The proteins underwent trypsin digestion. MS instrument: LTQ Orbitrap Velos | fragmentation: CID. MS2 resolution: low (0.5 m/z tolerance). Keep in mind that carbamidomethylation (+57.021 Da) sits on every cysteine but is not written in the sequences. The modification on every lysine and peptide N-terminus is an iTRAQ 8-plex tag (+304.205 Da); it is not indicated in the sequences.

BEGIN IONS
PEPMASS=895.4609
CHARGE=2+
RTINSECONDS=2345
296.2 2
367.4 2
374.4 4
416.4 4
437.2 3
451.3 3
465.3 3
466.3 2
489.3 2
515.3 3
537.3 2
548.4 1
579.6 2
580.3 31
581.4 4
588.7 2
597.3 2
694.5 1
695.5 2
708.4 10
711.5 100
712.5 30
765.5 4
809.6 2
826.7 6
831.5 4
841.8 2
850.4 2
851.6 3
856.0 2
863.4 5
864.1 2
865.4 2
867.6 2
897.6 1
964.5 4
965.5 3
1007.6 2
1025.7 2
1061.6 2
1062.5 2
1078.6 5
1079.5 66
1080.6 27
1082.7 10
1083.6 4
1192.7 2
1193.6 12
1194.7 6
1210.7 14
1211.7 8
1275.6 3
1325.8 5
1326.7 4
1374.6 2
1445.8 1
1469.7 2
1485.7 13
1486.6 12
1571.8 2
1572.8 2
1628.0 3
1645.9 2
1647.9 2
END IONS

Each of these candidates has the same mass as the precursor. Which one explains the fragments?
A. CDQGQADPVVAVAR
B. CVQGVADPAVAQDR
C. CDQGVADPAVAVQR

Choose A, CDQGQADPVVAVAR.

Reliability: 0.99
Marked peaks: {"y(4)": 416.4, "y(5)": 515.3, "y(7)": 711.5, "y(8)": 826.7, "y(11)": 1082.7, "y(12)": 1210.7, "y(13)": 1325.8, "b(1)": 465.3, "b(2)": 580.3, "b(3)": 708.4, "b(4)": 765.5, "b(6)": 964.5, "b(7)": 1079.5, "b(9)": 1275.6, "b(10)": 1374.6, "b(11)": 1445.8, "y(10)-18": 1007.6, "y(12)-18": 1192.7, "y(12)-17": 1193.6, "b(7)-18": 1061.6, "a(1)": 437.2, "b(2)+i": 581.4, "y(7)+i": 712.5, "b(6)+i": 965.5, "b(7)+i": 1080.6, "y(11)+i": 1083.6, "y(12)-17+i": 1194.7, "y(12)+i": 1211.7, "y(13)+i": 1326.7}